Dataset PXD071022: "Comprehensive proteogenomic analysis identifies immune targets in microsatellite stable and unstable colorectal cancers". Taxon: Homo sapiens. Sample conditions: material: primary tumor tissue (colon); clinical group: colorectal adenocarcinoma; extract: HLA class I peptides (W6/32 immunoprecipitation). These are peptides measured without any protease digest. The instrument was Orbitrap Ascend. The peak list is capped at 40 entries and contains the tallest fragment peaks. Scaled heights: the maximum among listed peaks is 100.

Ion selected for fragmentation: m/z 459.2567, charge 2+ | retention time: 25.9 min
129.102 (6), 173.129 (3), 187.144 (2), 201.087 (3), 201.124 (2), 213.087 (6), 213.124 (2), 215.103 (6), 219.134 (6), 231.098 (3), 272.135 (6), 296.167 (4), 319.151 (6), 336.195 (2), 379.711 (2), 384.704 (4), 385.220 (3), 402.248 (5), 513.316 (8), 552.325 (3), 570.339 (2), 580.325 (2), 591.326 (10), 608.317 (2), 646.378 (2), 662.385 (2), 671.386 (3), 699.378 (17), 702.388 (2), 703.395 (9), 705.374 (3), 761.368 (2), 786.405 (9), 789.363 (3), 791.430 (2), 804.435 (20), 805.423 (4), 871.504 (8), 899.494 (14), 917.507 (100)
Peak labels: 219.134 is y2 +SL, 646.378 is y6, 272.135 is b2 +RD, 385.220 is b3 +I, 513.316 is b4 +K, 570.339 is b5 +G, 699.378 is b6 +E, 786.405 is b7 +S, 201.124 is y2-H2O, 552.325 is b5-H2O, 384.704 is b7-H2O²⁺, 671.386 is a6, 917.507 is p
Best candidate: RDIKGESL 0.99
Modified residues: none | Theoretical neutral mass: 916.4978 Da | Precursor error: +1.1 ppm | Intensity explained: 56% | Bond coverage: 6 of 7 | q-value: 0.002 | Protein match: Tumor-associated calcium signal transducer 2 (TACSTD2, P09758) | Protein positions: 228-235 | Residues whose order the peaks leave open: R1-D2